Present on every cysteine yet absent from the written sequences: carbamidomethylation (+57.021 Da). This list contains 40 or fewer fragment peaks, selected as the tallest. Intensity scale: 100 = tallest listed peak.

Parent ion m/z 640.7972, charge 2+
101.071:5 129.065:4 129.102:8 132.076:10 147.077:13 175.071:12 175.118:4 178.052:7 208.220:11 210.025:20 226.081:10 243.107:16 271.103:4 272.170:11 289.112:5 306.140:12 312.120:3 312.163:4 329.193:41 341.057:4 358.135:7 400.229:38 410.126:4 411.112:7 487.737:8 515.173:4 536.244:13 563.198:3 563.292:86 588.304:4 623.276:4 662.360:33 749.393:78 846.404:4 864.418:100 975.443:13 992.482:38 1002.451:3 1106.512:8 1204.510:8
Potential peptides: {"SSNQDSVYAGPR": "99%"}
Modified residues: none; Calculated mass: 1279.5793 Da; Mass error: +0.4 ppm; Cleavages seen: 10 of 11; From protein: Serine/threonine protein phosphatase PstP (RAM_00275, A0A9R0U4L3); Residues: 18-29; Organism: Amycolatopsis mediterranei; Order taken from the database: none
Peak identities: 175.118 (y1) | 272.170 (y2) | 329.193 (y3) | 400.229 (y4) | 563.292 (y5) | 662.360 (y6) | 749.393 (y7) | 864.418 (y8) | 992.482 (y9) | 1106.512 (y10) | 175.071 (b2) | 289.112 (b3) | 312.163 (y3-NH3) | 846.404 (y8-H2O) | 975.443 (y9-NH3) | 487.737 (y9-H2O^2) | 271.103 (b3-H2O) | 515.173 (b5-NH3) | 147.077 (a2) | 129.065 (int. AG) | 243.107 (int. NQ) | 358.135 (int. NQD) | 101.071 (immonium Q)

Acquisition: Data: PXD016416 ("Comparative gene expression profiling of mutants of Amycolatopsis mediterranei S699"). The sample was obtained from Amycolatopsis mediterranei S699. Recorded for this sample: material: cells. The protein sample was treated with trypsin for digestion. These spectra were measured on Q Exactive.